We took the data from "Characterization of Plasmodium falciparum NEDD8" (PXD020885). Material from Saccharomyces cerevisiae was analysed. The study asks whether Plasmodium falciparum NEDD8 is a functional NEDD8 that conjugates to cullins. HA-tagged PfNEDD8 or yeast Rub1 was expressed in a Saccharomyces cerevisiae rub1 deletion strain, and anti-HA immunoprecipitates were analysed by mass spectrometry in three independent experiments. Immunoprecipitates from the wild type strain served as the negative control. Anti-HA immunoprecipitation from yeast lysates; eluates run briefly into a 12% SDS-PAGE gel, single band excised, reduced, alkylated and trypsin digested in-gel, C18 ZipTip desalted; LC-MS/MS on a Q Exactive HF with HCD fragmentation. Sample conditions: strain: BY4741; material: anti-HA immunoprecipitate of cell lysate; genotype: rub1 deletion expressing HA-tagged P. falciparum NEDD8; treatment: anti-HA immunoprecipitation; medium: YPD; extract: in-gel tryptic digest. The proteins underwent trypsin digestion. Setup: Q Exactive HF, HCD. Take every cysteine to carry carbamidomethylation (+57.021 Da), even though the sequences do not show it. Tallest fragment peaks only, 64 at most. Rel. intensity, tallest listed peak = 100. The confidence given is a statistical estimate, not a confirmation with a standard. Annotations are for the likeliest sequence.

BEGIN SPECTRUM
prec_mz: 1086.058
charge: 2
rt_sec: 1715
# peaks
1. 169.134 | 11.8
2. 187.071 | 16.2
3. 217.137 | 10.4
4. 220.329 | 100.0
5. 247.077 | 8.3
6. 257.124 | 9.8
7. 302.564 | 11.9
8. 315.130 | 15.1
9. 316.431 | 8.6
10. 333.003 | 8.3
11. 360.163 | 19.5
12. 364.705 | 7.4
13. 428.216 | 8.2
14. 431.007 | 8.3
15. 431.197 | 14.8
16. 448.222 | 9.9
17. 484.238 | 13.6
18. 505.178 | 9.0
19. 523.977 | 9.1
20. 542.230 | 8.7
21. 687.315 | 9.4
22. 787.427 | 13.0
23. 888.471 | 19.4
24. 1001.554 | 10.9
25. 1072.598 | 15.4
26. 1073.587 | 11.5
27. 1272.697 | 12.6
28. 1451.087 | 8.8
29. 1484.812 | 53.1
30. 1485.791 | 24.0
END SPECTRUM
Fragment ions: 217.137 a2, 315.130 int(DAQ), 360.163 b3, 428.216 int(QDLA), 431.197 b4, 484.238 int(PDSIA), 542.230 b5-NH3, 687.315 b6, 787.427 y7, 888.471 y8, 1001.554 y9, 1072.598 y10, 1272.697 y12, 1484.812 y14
First choice: LMDAQQPDSIAITNQDLAVK, probability 0.90
Mods: none; Formula: C92H155N25O33S; Monoisotopic mass: 2170.0940 Da; Share of listed intensity explained: 46%; Cleavages seen: 8 of 19; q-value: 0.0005; Source protein: ADP-ribosylation factor guanine nucleotide-exchange factor SEC7 (SEC7, P11075); Protein positions: 479-498; Taxon: Saccharomyces cerevisiae